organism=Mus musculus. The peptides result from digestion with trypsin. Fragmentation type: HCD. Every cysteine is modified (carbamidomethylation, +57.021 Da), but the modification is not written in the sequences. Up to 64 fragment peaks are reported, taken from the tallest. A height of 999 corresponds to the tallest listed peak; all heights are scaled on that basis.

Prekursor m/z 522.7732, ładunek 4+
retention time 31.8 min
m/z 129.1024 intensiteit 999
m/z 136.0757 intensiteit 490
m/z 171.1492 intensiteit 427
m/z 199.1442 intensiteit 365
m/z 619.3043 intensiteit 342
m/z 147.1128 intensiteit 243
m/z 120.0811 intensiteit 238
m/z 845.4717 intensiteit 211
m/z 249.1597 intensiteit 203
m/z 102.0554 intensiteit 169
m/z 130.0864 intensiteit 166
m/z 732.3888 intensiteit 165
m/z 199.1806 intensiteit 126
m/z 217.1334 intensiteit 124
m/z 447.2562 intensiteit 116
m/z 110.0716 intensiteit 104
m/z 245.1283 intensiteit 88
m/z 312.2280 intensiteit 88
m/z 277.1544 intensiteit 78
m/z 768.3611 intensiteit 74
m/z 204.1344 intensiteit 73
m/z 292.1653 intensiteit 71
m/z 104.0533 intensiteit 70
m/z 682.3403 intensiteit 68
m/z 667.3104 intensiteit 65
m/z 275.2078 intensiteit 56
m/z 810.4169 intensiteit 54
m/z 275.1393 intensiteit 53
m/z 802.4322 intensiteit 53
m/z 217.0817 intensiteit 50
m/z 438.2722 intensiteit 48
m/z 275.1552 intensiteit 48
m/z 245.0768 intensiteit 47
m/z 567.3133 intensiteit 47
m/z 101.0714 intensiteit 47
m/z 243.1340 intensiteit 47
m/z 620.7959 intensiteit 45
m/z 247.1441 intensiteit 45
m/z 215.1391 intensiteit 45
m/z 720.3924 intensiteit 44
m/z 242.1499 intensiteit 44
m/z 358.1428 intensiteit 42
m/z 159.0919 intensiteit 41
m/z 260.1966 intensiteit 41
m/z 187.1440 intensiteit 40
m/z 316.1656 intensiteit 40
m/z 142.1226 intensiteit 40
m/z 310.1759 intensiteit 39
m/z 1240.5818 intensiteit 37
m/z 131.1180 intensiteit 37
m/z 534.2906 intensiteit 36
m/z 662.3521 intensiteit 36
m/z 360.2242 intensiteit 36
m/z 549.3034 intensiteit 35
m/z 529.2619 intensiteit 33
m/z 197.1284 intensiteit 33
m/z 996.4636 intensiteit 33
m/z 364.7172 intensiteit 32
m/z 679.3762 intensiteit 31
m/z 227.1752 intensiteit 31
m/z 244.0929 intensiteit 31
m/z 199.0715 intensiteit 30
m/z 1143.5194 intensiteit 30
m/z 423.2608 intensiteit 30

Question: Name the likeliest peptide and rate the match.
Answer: KYLESVKPFANEDEYKK
Assignment confidence: confident

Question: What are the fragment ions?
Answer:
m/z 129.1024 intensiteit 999 y1-H2O
m/z 136.0757 intensiteit 490 imm Y
m/z 171.1492 intensiteit 427 none
m/z 199.1442 intensiteit 365 none
m/z 619.3043 intensiteit 342 none
m/z 147.1128 intensiteit 243 y1
m/z 120.0811 intensiteit 238 imm F
m/z 845.4717 intensiteit 211 none
m/z 249.1597 intensiteit 203 none
m/z 102.0554 intensiteit 169 imm E
m/z 130.0864 intensiteit 166 y1-NH3
m/z 732.3888 intensiteit 165 none
m/z 199.1806 intensiteit 126 none
m/z 217.1334 intensiteit 124 none
m/z 447.2562 intensiteit 116 none
m/z 110.0716 intensiteit 104 none
m/z 245.1283 intensiteit 88 none
m/z 312.2280 intensiteit 88 none
m/z 277.1544 intensiteit 78 none
m/z 768.3611 intensiteit 74 none
m/z 204.1344 intensiteit 73 none
m/z 292.1653 intensiteit 71 b2
m/z 104.0533 intensiteit 70 none
m/z 682.3403 intensiteit 68 y5
m/z 667.3104 intensiteit 65 none
m/z 275.2078 intensiteit 56 y2
m/z 810.4169 intensiteit 54 none
m/z 275.1393 intensiteit 53 b2-NH3
m/z 802.4322 intensiteit 53 none
m/z 217.0817 intensiteit 50 none
m/z 438.2722 intensiteit 48 y3
m/z 275.1552 intensiteit 48 y4-H2O^2
m/z 245.0768 intensiteit 47 none
m/z 567.3133 intensiteit 47 y4
m/z 101.0714 intensiteit 47 none
m/z 243.1340 intensiteit 47 none
m/z 620.7959 intensiteit 45 y10^2
m/z 247.1441 intensiteit 45 none
m/z 215.1391 intensiteit 45 none
m/z 720.3924 intensiteit 44 b6
m/z 242.1499 intensiteit 44 none
m/z 358.1428 intensiteit 42 none
m/z 159.0919 intensiteit 41 none
m/z 260.1966 intensiteit 41 none
m/z 187.1440 intensiteit 40 none
m/z 316.1656 intensiteit 40 int PFA
m/z 142.1226 intensiteit 40 none
m/z 310.1759 intensiteit 39 none
m/z 1240.5818 intensiteit 37 y10
m/z 131.1180 intensiteit 37 none
m/z 534.2906 intensiteit 36 b4
m/z 662.3521 intensiteit 36 none
m/z 360.2242 intensiteit 36 none
m/z 549.3034 intensiteit 35 y4-H2O
m/z 529.2619 intensiteit 33 none
m/z 197.1284 intensiteit 33 none
m/z 996.4636 intensiteit 33 y8
m/z 364.7172 intensiteit 32 none
m/z 679.3762 intensiteit 31 none
m/z 227.1752 intensiteit 31 none
m/z 244.0929 intensiteit 31 none
m/z 199.0715 intensiteit 30 none
m/z 1143.5194 intensiteit 30 none
m/z 423.2608 intensiteit 30 none